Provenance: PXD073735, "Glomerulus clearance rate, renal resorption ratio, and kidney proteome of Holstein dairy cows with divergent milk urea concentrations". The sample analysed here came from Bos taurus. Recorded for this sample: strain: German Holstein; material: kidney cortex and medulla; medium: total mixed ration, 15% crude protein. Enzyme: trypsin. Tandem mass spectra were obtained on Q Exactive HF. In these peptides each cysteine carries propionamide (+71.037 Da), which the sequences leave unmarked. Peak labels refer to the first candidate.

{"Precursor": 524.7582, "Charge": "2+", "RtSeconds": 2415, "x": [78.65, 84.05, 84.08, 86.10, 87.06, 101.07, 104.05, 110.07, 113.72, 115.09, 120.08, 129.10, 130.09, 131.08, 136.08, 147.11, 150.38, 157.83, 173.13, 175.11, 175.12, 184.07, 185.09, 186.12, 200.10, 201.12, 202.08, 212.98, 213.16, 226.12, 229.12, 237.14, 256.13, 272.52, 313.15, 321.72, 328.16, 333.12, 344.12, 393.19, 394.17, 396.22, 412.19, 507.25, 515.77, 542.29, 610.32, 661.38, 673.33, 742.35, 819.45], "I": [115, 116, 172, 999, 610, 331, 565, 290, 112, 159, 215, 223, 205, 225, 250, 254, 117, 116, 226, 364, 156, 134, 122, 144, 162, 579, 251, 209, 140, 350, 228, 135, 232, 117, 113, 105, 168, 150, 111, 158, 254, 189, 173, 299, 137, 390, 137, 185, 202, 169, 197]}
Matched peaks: 84.05 = immonium Q-NH3, 86.10 = immonium L/I, 87.06 = immonium N, 101.07 = a1, 104.05 = immonium M, 175.11 = y2, 200.10 = b2, 328.16 = b3, 333.12 = internal MSN, 412.19 = b4-NH3, 542.29 = b5, 673.33 = b6, 742.35 = b7-H2O
Interpretation: QAQTLMSNVG, probability 95%
Monoisotopic mass: 1047.5019 Da
Precursor mass error: -0.0 ppm
Intensity explained: 37%
Protein match: COMM domain-containing protein 4 (COMMD4, Q5E9V6)
Location: 190-199
Species: Bos taurus